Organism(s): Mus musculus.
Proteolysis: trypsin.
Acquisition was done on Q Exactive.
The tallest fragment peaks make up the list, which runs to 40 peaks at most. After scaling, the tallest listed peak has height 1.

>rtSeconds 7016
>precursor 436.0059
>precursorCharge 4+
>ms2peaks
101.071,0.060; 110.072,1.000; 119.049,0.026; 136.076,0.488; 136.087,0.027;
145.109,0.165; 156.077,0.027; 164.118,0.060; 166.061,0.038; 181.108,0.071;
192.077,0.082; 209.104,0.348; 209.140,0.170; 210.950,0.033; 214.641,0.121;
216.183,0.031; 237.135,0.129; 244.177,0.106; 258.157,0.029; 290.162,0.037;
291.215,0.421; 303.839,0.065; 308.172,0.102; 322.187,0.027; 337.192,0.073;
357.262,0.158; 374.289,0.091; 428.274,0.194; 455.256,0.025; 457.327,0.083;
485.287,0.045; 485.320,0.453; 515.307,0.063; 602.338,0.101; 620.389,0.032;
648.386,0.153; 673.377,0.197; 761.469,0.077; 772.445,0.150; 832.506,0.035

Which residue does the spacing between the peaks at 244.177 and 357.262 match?
Peak-to-peak difference 113.085; matches leucine or isoleucine (L/I), residue mass 113.084.

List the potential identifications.
[iTRAQ4plex]-VIQYLAHVASSHK[iTRAQ4plex]
Estimated confidence: near certain

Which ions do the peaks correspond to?
- imm. Q, 101.071
- imm. H, 110.072
- imm. Y, 136.076
- whole tag, 145.109
- internal AH-CO, 181.108
- internal AH, 209.104
- internal HV-CO, 209.140
- y2^2, 214.641
- a1, 216.183
- internal HV, 237.135
- b1, 244.177
- y3^2, 258.157
- y1, 291.215
- y7^3, 303.839
- internal AHV, 308.172
- internal LAH, 322.187
- y5^2, 337.192
- b2, 357.262
- y2, 428.274
- y7^2, 455.256
- a3, 457.327
- b7^2, 485.287
- b3, 485.320
- y3, 515.307
- y4, 602.338
- a4, 620.389
- b4, 648.386
- y5, 673.377
- b5, 761.469
- y6, 772.445
- b6, 832.506

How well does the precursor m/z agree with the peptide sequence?
+1.1 ppm, based on a calculated m/z of 436.0054.

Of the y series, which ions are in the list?
y1, y2, y3, y4, y5, y6 and y7.

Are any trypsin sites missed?
No site was missed.